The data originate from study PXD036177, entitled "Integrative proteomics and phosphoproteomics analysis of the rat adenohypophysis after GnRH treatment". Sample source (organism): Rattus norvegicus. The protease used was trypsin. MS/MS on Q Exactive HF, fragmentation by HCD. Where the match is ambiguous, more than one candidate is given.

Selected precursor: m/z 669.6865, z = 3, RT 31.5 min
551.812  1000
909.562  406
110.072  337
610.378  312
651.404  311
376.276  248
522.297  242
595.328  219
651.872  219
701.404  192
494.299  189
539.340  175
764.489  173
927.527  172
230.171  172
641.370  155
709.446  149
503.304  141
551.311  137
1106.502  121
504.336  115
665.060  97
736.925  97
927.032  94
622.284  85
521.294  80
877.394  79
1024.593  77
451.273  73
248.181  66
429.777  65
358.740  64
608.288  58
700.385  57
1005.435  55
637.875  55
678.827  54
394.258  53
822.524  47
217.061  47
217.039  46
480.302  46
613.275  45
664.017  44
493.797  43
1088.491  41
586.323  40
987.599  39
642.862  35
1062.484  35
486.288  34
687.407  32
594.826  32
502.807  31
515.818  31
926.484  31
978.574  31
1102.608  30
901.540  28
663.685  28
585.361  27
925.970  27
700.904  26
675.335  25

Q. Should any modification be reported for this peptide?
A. Yes, the peptide has a TMT 6/10/11-plex tag on the N-terminus and a TMT 6/10/11-plex tag on K13.

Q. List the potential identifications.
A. [+229.1629]-EQMGSDQTHLFQK[+229.1629]
Conf.: 99%

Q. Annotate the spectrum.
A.
110.072	immonium H
651.404	y3
376.276	y1
764.489	y4
230.171	intact tag
1106.502	b8
504.336	y2
622.284	b9++
877.394	b6
451.273	y5++
678.827	b10++
613.275	b9-H2O++
664.017	precursor-H2O+++ iso1
1088.491	b8-H2O
901.540	y5
663.685	precursor-H2O+++
675.335	b4